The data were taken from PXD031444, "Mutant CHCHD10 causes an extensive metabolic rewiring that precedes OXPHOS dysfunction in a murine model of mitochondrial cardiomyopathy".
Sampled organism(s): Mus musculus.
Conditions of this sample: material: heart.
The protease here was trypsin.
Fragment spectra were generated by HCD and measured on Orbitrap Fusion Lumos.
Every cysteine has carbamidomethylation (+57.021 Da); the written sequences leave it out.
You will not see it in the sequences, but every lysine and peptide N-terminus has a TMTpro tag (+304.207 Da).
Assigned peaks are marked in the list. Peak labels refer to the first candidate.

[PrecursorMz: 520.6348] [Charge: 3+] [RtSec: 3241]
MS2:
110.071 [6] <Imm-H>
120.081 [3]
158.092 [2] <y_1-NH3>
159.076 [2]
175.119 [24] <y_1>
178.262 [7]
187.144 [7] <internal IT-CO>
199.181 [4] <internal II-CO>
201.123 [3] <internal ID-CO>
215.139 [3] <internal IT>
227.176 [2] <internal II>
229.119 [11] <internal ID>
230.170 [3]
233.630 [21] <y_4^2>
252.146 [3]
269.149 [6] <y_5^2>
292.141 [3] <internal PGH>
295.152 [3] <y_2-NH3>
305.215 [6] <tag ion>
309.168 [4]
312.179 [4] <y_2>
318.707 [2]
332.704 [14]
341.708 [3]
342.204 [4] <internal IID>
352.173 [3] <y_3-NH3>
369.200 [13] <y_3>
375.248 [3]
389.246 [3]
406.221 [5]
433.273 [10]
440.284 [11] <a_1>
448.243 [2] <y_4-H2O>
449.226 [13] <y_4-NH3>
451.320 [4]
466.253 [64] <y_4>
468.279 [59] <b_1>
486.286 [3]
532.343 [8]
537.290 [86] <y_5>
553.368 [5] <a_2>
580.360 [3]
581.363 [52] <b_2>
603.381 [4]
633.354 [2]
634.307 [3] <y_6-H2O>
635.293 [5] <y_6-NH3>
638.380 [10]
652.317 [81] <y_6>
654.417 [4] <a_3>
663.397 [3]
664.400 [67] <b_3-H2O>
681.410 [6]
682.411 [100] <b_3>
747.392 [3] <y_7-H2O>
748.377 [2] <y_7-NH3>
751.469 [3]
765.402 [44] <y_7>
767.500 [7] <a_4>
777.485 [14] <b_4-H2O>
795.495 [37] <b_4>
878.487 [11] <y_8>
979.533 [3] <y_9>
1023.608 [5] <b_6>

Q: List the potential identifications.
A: YITIIDAPGHR
Probability: 0.99
Not ruled out: none

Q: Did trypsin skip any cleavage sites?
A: Missed cleavages: none.